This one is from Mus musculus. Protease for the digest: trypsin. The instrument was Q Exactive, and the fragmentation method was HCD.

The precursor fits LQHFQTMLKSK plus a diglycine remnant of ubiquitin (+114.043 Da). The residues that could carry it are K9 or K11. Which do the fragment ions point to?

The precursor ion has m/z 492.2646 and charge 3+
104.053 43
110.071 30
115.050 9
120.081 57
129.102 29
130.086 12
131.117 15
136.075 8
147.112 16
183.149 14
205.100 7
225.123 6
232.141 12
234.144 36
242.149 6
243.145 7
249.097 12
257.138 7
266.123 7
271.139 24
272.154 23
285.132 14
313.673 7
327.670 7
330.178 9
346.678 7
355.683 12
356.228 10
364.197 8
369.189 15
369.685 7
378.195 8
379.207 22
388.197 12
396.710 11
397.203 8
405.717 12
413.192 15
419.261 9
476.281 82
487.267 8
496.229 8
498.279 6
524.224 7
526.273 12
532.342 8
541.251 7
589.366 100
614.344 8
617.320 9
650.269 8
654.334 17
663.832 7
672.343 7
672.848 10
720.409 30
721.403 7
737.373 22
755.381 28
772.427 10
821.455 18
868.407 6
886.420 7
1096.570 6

For y1 at 147.112 and y2 at 234.144, K9 gives a match and placement on K11 gives none. Site assignment: K9 (LQHFQTMLK(gg)SK).

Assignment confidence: almost certain, 99%
Fragment matches: 104.053: imm M, 110.071: imm H, 120.081: imm F, 129.102: y1-H2O, 130.086: y1-NH3, 147.112: y1, 225.123: b2-NH3, 234.144: y2, 242.149: b2, 257.138: internal HF-CO, 266.123: internal QH, 285.132: internal HF, 327.670: b5²⁺, 330.178: internal K(gg)S, 356.228: internal LK(gg), 369.189: b6-H2O²⁺, 369.685: b6-NH3²⁺, 378.195: b6²⁺, 379.207: b3, 413.192: internal QHF, 476.281: y3, 487.267: internal MLK(gg), 498.279: a4, 526.273: b4, 541.251: internal QHFQ, 589.366: y4, 617.320: y9²⁺, 654.334: b5, 672.343: y10-H2O²⁺, 672.848: y10-H2O²⁺+i, 720.409: y5, 737.373: b6-H2O, 755.381: b6, 821.455: y6, 868.407: b7-H2O, 886.420: b7, 1096.570: y8